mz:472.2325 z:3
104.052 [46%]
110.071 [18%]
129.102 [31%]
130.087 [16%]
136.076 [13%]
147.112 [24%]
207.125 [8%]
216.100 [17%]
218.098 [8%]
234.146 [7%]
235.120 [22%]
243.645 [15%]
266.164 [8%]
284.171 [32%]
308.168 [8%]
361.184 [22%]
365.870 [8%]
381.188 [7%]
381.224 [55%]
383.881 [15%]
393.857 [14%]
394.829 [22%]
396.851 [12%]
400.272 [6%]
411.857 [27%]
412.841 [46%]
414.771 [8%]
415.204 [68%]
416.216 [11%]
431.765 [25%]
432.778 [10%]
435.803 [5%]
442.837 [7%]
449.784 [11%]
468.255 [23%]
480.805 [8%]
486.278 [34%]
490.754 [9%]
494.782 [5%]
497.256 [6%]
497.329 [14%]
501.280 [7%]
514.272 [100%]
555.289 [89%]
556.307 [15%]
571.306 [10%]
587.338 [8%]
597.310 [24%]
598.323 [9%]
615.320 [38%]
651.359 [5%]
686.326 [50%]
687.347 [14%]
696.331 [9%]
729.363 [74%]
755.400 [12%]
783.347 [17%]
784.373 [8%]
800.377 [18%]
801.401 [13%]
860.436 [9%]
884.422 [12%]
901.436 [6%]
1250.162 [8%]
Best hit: NRSGVTNMSSPHK
Match confidence: confident, 99%
Alternatives: nothing close
Modified residues: none
Molecular formula: C56H95N21O20S
Monoisotopic mass: 1413.6783 Da
Precursor error: -1.9 ppm
Explained intensity: 62%
Cleavages seen: 9 of 12
Fragment matches: 514.272 -> b5, 555.289 -> y5, 729.363 -> b7, 415.204 -> b4, 381.224 -> y3, 686.326 -> y6, 104.052 -> imm M, 615.320 -> b6, 486.278 -> a5, 284.171 -> y2, 129.102 -> y1-H2O, 147.112 -> y1, 597.310 -> b6-H2O, 468.255 -> y4, 235.120 -> internal PH, 800.377 -> y7, 110.071 -> imm H, 783.347 -> y7-NH3, 216.100 -> internal TN, 130.087 -> y1-NH3, 207.125 -> internal PH-CO, 308.168 -> b6++

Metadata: This sample is of Homo sapiens origin. For digestion, trypsin was used. The data were collected using HCD fragmentation.